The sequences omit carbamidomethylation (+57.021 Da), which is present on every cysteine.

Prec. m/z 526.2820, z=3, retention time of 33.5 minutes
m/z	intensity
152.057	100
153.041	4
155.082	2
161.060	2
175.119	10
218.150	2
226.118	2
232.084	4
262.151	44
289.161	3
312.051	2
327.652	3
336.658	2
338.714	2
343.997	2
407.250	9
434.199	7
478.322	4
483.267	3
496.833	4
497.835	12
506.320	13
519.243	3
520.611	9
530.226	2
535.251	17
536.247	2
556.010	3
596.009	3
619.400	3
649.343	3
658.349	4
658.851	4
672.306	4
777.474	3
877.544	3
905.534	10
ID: RIHVIGTQHTGDSR (prob. 99%)
Elemental formula: C65H109N25O21
Mass error: +0.8 ppm
Intensity explained: 49%
Cleavages seen: 10 of 13
Source protein: GumN family protein (SPO3145, Q5LNQ8)
Position in protein: 72-85
Organism: Ruegeria pomeroyi
Observed mass: 1575.824 Da
Explained peaks:
| m/z | ion |
|---|---|
| 175.119 | y1 |
| 262.151 | y2 |
| 327.652 | y6-H2O^2+ |
| 336.658 | y6^2+ |
| 338.714 | b6^2+ |
| 407.250 | b3 |
| 434.199 | y4 |
| 478.322 | a4 |
| 506.320 | b4 |
| 520.611 | precursor-NH3^3+ |
| 535.251 | y5 |
| 619.400 | b5 |
| 649.343 | b12-H2O^2+ |
| 658.349 | b12^2+ |
| 658.851 | b12^2+ isotope |
| 672.306 | y6 |
| 777.474 | b7 |
| 905.534 | b8 |

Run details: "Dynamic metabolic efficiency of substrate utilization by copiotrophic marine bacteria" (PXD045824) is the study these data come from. The study covers Alteromonas macleodii and Ruegeria pomeroyi DSS-3. Sample conditions: strain: DSS-3; material: cells; medium: glucose + acetate. Digestion protease: trypsin. The measurements were made on Orbitrap Fusion.